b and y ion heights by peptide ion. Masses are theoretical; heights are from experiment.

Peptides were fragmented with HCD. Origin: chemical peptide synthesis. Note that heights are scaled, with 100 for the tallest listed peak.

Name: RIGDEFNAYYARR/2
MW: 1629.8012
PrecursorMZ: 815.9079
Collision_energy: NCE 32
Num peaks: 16
175.119 88 y(1)
327.214 3 b(3)
442.241 48 b(4)
530.770 3 y(8)++
533.751 3 b(9)++
571.283 7 b(5)
595.291 8 y(9)++
728.852 30 b(12)++
737.857 100 y(12)++
832.395 4 b(7)
1060.532 4 y(8)
1066.495 4 b(9)
1189.575 15 y(9)
1229.559 5 b(10)
1300.596 5 b(11)
1456.697 27 b(12)

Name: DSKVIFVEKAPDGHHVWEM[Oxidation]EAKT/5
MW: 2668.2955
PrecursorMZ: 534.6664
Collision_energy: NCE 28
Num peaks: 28
120.066 45 y(1)
203.066 9 b(2)
215.618 6 b(4)++
248.160 24 y(2)
298.141 12 y(5)++
319.198 37 y(3)
331.161 21 b(3)
345.695 6 b(6)++
430.230 100 b(4)
447.540 8 y(11)+++
448.240 62 y(4)
543.314 57 b(5)
554.286 38 b(15)+++
559.316 18 b(10)++
587.309 39 b(16)+++
595.276 26 y(5)
627.625 18 y(16)+++
649.336 39 b(17)+++
660.648 18 y(17)+++
665.356 36 b(12)++
690.382 31 b(6)
692.350 40 b(18)+++
709.670 18 y(18)+++
741.362 11 b(19)+++
762.396 14 b(14)++
776.846 14 y(13)++
789.451 9 b(7)
812.365 11 y(14)++

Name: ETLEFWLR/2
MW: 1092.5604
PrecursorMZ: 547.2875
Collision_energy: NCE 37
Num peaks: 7
175.119 100 y(1)
231.098 19 b(2)
288.203 31 y(2)
474.282 34 y(3)
621.351 69 y(4)
750.393 49 y(5)
863.477 31 y(6)

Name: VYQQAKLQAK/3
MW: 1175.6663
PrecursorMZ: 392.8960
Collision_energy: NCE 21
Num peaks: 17
147.113 1 y(1)
218.150 1 y(2)
230.150 1 y(4)++
263.139 5 b(2)
294.197 1 y(5)++
329.716 1 y(6)++
346.208 1 y(3)
359.698 1 b(6)++
391.198 1 b(3)
393.745 2 y(7)++
457.775 33 y(8)++
459.293 2 y(4)
480.269 1 b(8)++
539.306 100 y(9)++
587.388 1 y(5)
658.425 2 y(6)
786.483 3 y(7)

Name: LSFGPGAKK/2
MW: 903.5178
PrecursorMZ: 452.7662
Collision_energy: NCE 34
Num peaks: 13
147.113 36 y(1)
201.123 48 b(2)
250.663 11 y(5)++
275.208 17 y(2)
279.174 6 y(6)++
346.245 4 y(3)
352.708 29 y(7)++
396.224 18 y(8)++
403.266 9 y(4)
500.319 55 y(5)
557.341 98 y(6)
704.409 100 y(7)
791.441 92 y(8)

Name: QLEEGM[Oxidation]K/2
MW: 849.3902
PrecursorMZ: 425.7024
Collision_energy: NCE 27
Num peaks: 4
147.113 60 y(1)
351.170 42 y(3)
480.212 32 y(4)
609.255 100 y(5)

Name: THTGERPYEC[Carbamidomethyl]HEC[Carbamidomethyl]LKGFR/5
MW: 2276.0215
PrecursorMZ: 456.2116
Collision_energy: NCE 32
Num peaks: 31
175.119 34 y(1)
239.114 63 b(2)
254.156 4 y(4)++
322.187 9 y(2)
340.162 4 b(3)
341.667 5 b(6)++
349.512 9 y(8)+++
379.209 100 y(3)
390.713 9 y(6)++
397.183 7 b(4)
402.855 19 y(9)+++
455.234 20 y(7)++
471.725 7 b(8)++
499.877 4 b(12)+++
507.304 29 y(4)
523.764 30 y(8)++
532.575 13 y(12)+++
536.246 5 b(9)++
584.608 8 y(13)+++
603.779 12 y(9)++
616.262 10 b(10)++
620.388 8 y(5)
627.623 11 y(14)+++
646.630 42 y(15)+++
668.300 5 y(10)++
680.312 7 y(16)+++
749.832 5 y(11)++
780.419 14 y(6)
798.358 6 y(12)++
909.461 8 y(7)
1231.516 3 b(10)